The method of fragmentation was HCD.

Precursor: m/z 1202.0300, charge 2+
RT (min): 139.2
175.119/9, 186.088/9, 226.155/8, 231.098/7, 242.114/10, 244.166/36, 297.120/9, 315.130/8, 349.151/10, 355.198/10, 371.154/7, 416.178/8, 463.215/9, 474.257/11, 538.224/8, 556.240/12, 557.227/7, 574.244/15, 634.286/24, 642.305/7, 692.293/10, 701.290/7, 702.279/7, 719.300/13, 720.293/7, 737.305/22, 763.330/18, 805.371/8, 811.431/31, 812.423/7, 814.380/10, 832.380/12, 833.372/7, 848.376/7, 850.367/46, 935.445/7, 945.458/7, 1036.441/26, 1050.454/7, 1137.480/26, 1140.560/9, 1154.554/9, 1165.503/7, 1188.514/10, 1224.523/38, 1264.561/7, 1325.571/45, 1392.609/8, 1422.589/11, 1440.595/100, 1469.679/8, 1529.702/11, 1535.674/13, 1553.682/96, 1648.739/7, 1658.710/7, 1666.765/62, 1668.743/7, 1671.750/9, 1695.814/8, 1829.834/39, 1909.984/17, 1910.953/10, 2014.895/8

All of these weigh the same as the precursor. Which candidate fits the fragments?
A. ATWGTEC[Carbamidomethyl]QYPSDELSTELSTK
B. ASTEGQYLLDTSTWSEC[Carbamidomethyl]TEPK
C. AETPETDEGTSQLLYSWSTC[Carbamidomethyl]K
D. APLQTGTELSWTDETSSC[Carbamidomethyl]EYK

The answer is ASTEGQYLLDTSTWSEC[Carbamidomethyl]TEPK, option B.

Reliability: 99%
Peak labels:
1440.595 → y12
1666.765 → y14
850.367 → y7
1325.571 → y11
1829.834 → y15
1224.523 → y10
244.166 → y2
1036.441 → y8
1137.480 → y9
634.286 → y5
737.305 → b7
763.330 → y6
574.244 → b6
719.300 → b7-H2O
556.240 → b6-H2O
832.380 → b8-H2O
1422.589 → y12-H2O
474.257 → y4
242.114 → b3-H2O
355.198 → y3-H2O
349.151 → internal GQY
186.088 → internal GQ
297.120 → internal EGQ-H2O
2014.895 → y17
416.178 → internal TEGQ
315.130 → internal EGQ
226.155 → y2-H2O
371.154 → b4-H2O
231.098 → internal TE
945.458 → b9-H2O
1648.739 → y14-H2O
557.227 → b6-NH3
833.372 → b8-NH3
720.293 → b7-NH3